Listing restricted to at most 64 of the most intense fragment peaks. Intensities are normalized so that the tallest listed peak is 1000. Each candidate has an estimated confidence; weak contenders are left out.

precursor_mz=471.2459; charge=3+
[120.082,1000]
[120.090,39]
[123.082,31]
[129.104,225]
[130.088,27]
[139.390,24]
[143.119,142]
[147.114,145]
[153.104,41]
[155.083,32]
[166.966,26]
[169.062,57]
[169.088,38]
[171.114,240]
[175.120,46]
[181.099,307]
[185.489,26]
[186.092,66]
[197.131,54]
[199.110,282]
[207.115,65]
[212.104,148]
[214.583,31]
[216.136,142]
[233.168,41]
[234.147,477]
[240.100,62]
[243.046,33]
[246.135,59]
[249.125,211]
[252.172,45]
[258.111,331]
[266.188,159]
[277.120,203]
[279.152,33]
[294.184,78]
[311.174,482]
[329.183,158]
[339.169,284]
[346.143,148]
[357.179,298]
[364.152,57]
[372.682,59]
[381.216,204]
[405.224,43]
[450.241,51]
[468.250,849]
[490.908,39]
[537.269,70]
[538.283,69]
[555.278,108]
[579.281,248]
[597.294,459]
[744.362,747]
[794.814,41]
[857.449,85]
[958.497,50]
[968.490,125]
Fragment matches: [(147.114, "y1"), (234.147, "y2"), (381.216, "y3"), (468.250, "y4"), (597.294, "y5"), (744.362, "y6"), (372.682, "y6(2+)"), (857.449, "y7"), (958.497, "y8"), (258.111, "b3"), (357.179, "b4"), (555.278, "b6"), (129.104, "y1-H2O"), (130.088, "y1-NH3"), (216.136, "y2-H2O"), (450.241, "y4-H2O"), (579.281, "y5-H2O"), (169.062, "b2-H2O"), (240.100, "b3-H2O"), (339.169, "b4-H2O"), (537.269, "b6-H2O"), (329.183, "a4"), (143.119, "int(AV-CO)"), (171.114, "int(AV)"), (181.099, "int(PT-H2O)"), (197.131, "int(VP)"), (199.110, "int(PT)"), (249.125, "int(FE-CO)"), (277.120, "int(FE)"), (346.143, "int(FES-H2O)"), (364.152, "int(FES)"), (120.082, "imm(F)")]
Potential peptides: {"EGAVPTIFESFSK": "99%"}
Modified residues: none | Monoisotopic mass: 1410.7031 Da | From protein: THAP domain-containing protein 7 (THAP7, Q9BT49) | Residues: 86-98 | Residues the ladder does not order: E1-A3

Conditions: The origin of the sample is Homo sapiens. Enzymatic digestion was performed using trypsin. The experiment used HCD for fragmentation.